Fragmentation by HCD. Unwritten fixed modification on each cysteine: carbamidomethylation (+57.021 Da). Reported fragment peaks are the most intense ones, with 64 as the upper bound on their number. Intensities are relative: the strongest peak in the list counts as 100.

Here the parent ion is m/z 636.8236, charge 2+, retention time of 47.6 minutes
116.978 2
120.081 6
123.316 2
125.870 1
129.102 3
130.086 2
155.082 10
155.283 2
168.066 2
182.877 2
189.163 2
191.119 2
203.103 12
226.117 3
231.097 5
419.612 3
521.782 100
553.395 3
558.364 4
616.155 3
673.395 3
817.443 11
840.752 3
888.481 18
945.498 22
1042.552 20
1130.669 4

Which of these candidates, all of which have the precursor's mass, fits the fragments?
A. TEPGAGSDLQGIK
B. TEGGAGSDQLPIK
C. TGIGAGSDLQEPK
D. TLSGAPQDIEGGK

It is A, TEPGAGSDLQGIK.

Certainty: almost certain
Peak assignments:
  558.364 y5
  673.395 y6 +D
  817.443 y8 +GS
  888.481 y9 +A
  945.498 y10 +G
  1042.552 y11 +P
  521.782 y11^2
  231.097 b2 +TE
  129.102 y1-18
  130.086 y1-17
  203.103 a2
  155.082 internal PG
  226.117 internal PGA